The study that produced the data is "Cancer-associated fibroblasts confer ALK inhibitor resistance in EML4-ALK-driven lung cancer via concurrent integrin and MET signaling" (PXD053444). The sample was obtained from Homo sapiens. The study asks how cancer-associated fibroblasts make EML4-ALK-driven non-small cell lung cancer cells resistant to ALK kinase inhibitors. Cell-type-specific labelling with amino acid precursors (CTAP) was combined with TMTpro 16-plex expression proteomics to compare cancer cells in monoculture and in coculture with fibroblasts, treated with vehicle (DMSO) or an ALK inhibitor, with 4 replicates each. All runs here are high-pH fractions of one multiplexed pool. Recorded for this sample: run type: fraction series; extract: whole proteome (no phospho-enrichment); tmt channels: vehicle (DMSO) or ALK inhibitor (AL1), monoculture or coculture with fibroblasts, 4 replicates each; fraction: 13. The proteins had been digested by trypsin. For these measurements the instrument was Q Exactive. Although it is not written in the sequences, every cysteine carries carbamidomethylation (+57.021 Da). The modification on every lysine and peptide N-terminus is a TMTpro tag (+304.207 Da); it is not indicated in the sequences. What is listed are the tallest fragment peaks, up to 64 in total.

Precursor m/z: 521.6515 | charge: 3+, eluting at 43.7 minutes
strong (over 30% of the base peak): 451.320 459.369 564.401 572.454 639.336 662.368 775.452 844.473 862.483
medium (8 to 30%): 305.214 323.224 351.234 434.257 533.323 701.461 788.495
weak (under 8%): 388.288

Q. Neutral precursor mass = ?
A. It is 1561.933 Da, since (m/z − 1.00728) × 3 gives that value.

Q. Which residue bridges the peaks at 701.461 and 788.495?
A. Observed difference: 87.034. Matching residue: serine (S). Residue mass: 87.032.

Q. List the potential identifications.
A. EVEISHLK
Reliability: very high

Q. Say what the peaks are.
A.
y1 451.320
y2 564.401
y3 701.461
y3^2 351.234
y4 788.495
b1 434.257
b2 533.323
b3 662.368
b4 775.452
b5 862.483
b5-H2O 844.473
intact tag 305.214